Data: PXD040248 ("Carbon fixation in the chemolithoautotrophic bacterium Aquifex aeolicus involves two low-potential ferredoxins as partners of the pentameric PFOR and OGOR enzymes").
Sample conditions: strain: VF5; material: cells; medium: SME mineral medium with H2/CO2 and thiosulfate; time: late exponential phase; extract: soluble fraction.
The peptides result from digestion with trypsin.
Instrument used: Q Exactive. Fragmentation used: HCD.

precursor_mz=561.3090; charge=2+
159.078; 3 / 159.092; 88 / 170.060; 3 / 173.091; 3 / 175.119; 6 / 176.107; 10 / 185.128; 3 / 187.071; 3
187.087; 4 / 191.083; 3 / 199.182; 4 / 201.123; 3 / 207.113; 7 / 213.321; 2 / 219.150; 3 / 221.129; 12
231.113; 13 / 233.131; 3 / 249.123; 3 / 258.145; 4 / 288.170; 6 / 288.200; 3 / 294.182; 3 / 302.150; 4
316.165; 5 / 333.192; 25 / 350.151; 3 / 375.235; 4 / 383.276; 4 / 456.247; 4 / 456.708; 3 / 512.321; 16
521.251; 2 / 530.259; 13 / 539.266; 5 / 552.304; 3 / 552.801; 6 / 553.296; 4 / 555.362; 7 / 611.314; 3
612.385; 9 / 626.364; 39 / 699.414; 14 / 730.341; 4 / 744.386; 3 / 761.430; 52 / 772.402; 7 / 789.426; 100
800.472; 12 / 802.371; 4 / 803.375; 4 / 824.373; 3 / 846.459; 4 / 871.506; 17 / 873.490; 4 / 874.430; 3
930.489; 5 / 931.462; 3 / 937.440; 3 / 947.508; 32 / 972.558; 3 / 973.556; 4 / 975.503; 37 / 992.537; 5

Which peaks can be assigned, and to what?
333.19	y2
383.28	b3
512.32	b4
626.36	b5
789.43	b6
975.50	b7
316.17	y2-NH3
947.51	y7-H2O
772.40	b6-NH3
761.43	a6
552.30	precursor-H2O 2+
552.80	precursor-NH3 2+
350.15	int. YW
159.09	immonium W

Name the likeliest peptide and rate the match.
RLLENYWK
Conf.: 95%

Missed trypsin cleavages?
It contains 1, located after R1.

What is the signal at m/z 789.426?
The peak at m/z 789.426 belongs to b6, i.e. the first 6 residues (RLLENY), charge 1+.

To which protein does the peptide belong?
5-methyltetrahydropteroyltriglutamate--homocysteine methyltransferase (metE, O67606), residues 20 to 27.